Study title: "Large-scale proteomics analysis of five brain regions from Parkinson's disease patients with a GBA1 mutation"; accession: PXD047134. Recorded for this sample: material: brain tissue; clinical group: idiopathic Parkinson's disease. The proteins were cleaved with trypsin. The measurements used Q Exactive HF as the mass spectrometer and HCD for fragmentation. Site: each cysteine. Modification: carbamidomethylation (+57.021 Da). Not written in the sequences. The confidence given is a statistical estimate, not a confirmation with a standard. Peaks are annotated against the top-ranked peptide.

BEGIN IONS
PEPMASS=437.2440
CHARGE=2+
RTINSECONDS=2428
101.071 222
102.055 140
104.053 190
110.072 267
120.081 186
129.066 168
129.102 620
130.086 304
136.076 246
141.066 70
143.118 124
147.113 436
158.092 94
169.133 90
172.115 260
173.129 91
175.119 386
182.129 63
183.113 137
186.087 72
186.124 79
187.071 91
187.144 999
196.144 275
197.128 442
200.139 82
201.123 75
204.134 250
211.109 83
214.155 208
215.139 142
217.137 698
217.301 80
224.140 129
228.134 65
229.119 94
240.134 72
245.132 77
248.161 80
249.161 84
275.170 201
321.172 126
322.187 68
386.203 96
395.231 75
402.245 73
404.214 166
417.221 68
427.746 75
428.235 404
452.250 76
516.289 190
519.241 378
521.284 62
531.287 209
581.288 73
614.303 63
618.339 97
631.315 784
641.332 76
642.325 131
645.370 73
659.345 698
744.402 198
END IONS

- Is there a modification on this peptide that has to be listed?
  No, none to report.

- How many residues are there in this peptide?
  The peptide is 7 residues long.

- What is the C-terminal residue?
  R (arginine).

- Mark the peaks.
  175.119  y(1) +R
402.245  y(3) +NL
531.287  y(4) +E
659.345  y(5) +Q
215.139  b(2) +TL
158.092  y(1)-NH3
641.332  y(5)-H2O
642.325  y(5)-NH3
321.172  y(5)-H2O²⁺
197.128  b(2)-H2O
187.144  a(2)
428.235  p-H2O²⁺
101.071  Q immonium
102.055  E immonium

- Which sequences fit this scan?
  TLQENLR 95%
Probably co-isolated: MIDVQNR (2+), giving b(2) 245.132, y(3) 417.221, y(4) 516.289, y(5) 631.315, y(6) 744.402